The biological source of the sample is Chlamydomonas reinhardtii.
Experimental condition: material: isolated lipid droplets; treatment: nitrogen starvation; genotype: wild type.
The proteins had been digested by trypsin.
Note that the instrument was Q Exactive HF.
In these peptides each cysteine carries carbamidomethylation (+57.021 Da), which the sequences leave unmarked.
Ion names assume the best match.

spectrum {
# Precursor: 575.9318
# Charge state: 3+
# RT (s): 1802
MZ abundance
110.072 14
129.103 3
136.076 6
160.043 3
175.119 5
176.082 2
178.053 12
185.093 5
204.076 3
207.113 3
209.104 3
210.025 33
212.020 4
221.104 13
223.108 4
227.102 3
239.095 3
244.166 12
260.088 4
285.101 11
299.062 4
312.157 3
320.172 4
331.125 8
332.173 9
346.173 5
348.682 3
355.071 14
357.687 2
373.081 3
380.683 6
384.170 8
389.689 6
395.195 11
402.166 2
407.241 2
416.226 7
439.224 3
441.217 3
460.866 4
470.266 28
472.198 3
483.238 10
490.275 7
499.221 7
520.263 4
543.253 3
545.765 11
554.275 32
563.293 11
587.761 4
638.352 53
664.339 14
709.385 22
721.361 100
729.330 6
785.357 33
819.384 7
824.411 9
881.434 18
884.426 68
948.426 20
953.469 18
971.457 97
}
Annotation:
- 175.119: y_1
- 785.357: y_7
- 948.426: y_8
- 285.101: b_2
- 384.170: b_3
- 483.238: b_4
- 554.275: b_5
- 346.173: b_6²⁺
- 389.689: b_7²⁺
- 416.226: y_4-CH4SO
- 563.293: y_5-CH4SO
- 664.339: y_6-CH4SO
- 721.361: y_7-CH4SO
- 884.426: y_8-CH4SO
- 971.457: y_9-CH4SO
- 221.104: b_2-CH4SO
- 320.172: b_3-CH4SO
- 490.275: b_5-CH4SO
- 380.683: b_7-H2O²⁺
- 407.241: internal HVVA
- 110.072: imm(H)
- 136.076: imm(Y)
Putative IDs:
1) M(+15.99)HVVAHSYGTFM(+15.99)ASR, probability 0.99
Modifications: oxidation on M1 and oxidation on M12 | Monoisotopic mass: 1724.7763 Da | Precursor mass error: -1.6 ppm | Share of listed intensity explained: 57% | Bonds covered: 8 of 14 | Taxon: Chlamydomonas reinhardtii | Neutral mass: 1724.774 Da | Residues whose order the peaks leave open: M1-H2, G9-S14